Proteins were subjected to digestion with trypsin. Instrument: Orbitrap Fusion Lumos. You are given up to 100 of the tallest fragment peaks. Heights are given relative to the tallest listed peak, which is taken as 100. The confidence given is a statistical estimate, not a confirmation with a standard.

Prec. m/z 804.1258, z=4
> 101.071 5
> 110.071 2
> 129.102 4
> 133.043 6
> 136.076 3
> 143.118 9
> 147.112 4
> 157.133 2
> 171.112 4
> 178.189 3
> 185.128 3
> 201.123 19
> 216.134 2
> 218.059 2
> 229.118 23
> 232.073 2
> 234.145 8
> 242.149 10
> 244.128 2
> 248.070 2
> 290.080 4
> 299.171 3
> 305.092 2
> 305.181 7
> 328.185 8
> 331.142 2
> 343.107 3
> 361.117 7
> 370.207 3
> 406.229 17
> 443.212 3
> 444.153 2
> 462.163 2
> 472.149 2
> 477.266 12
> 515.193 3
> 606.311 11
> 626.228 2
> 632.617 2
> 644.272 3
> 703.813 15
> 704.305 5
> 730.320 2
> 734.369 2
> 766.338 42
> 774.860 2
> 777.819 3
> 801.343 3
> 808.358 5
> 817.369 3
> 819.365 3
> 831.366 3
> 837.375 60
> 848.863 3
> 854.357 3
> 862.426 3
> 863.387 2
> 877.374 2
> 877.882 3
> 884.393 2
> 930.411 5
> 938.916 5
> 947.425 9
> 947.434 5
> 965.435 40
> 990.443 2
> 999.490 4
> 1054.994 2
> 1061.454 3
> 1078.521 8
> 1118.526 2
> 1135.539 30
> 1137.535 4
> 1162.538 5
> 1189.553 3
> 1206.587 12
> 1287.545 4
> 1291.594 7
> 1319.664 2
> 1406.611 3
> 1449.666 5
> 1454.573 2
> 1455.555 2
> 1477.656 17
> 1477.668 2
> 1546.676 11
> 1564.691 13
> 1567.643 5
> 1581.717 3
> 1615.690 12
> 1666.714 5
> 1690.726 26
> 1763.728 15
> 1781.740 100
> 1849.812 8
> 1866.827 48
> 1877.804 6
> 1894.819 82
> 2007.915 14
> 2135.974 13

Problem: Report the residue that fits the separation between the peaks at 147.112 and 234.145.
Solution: The gap equals 87.033 and corresponds to serine (S), which has a residue mass of 87.032.

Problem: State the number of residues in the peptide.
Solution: The peptide is 29 residues long.

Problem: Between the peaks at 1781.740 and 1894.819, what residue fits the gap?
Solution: The residue mass of leucine or isoleucine (L/I) is 113.084, which matches the gap of 113.079.

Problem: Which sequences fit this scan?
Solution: DLVDKYQHYEDASC(cam)GLLAGLQAC(cam)EATASK - 99%

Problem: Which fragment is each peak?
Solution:
* 1781.740 = b15
* 1894.819 = b16
* 837.375 = y8
* 1866.827 = a16
* 766.338 = y7
* 965.435 = y9
* 1135.539 = y11
* 229.118 = b2
* 201.123 = a2
* 1477.656 = b12
* 406.229 = y4
* 703.813 = b11^2
* 1763.728 = b15-18
* 2007.915 = b17
* 2135.974 = b19
* 1564.691 = b13
* 477.266 = y5
* 1206.587 = y12
* 606.311 = y6
* 1546.676 = b13-18
* 242.149 = LQ internal
* 947.425 = y9-18
* 143.118 = GL-28 internal
* 328.185 = b3
* 234.145 = y2
* 1078.521 = y10
* 305.181 = y3
* 1291.594 = b10
* 361.117 = AC(cam)E internal
* 1877.804 = b16-17
* 133.043 = immonium C(cam)
* 101.071 = immonium Q
* 1162.538 = b9
* 1449.666 = a12
* 938.916 = b16-18^2
* 129.102 = y1-18
* 171.112 = GL internal
* 147.112 = y1
* 290.080 = C(cam)E internal
* 999.490 = b8
* 299.171 = GLQ internal
* 136.076 = immonium Y
* 343.107 = AC(cam)E-18 internal
* 370.207 = AGLQ internal
* 862.426 = b7
* 1189.553 = y12-17
* 819.365 = y8-18
* 1406.611 = b11
* 185.128 = LA internal
* 443.212 = b4
* 854.357 = b14-17^2
* 232.073 = AC(cam) internal
* 244.128 = DK internal
* 305.092 = SC(cam)G internal
* 331.142 = C(cam)GL internal
* 216.134 = y2-18
* 462.163 = C(cam)EAT internal
* 734.369 = b6
* 730.320 = b12-18^2
* 248.070 = SC(cam) internal
* 218.059 = C(cam)G internal
* 1319.664 = y13
* 110.071 = immonium H
* 157.133 = LA-28 internal